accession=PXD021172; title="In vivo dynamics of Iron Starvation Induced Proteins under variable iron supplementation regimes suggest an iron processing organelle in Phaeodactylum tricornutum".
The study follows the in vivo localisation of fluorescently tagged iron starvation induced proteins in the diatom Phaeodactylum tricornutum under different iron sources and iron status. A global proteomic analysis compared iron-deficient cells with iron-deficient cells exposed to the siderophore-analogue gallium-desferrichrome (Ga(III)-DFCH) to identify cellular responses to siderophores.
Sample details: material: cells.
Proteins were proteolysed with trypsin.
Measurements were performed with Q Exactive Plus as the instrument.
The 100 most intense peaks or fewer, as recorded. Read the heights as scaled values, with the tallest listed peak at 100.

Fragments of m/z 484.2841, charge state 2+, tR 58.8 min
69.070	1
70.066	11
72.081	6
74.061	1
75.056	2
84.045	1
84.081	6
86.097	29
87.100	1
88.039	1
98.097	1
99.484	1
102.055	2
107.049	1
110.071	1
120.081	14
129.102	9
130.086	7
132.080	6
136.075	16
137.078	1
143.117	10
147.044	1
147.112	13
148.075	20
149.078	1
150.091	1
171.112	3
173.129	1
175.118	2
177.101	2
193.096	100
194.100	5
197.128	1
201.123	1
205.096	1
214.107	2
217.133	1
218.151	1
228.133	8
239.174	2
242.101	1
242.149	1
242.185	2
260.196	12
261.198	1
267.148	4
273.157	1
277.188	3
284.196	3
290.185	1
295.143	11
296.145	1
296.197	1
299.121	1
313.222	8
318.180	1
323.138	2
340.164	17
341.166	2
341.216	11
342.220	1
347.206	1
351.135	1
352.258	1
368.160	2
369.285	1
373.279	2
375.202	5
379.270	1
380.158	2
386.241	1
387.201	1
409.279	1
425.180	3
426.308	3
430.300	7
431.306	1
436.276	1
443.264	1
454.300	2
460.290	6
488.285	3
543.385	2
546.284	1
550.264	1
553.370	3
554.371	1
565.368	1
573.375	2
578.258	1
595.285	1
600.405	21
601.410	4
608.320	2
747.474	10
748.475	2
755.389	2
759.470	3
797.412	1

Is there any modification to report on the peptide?
Yes. Reportable: carbamidomethylation on the N-terminus.

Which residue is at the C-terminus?
K, that is, lysine.

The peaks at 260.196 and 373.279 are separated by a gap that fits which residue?
With a residue mass of 113.084, leucine or isoleucine (L/I) matches the gap of 113.083.

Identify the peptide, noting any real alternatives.
(cam)-YFGIGLIK
How sure: 0.85
Close rivals: something unlisted, 0.15

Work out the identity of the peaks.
{"84.081": "imm. K-NH3", "86.097": "imm. L/I", "87.100": "imm. L/I isotope", "120.081": "imm. F", "129.102": "y1-H2O", "130.086": "y1-NH3", "136.075": "imm. Y", "137.078": "imm. Y isotope", "143.117": "int(GI-CO)", "147.112": "y1", "171.112": "int(GI)", "177.101": "int(FG-CO)", "193.096": "a1", "194.100": "a1 isotope", "205.096": "int(FG)", "228.133": "int(GIG)", "242.185": "y2-H2O", "260.196": "y2", "261.198": "y2 isotope", "284.196": "int(IGL)", "318.180": "int(FGI)", "340.164": "a2", "341.166": "a2 isotope", "341.216": "int(GIGL)", "342.220": "int(GIGL) isotope", "368.160": "b2", "373.279": "y3", "375.202": "int(FGIG)", "425.180": "b3", "430.300": "y4", "431.306": "y4 isotope", "543.385": "y5", "595.285": "b5", "600.405": "y6", "601.410": "y6 isotope", "747.474": "y7", "748.475": "y7 isotope"}

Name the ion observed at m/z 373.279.
The annotation at m/z 373.279 is y3, which stands for the last 3 residues (LIK), charge 1+.

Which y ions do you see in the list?
y1, y2, y3, y4, y5, y6 and y7.

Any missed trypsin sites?
None.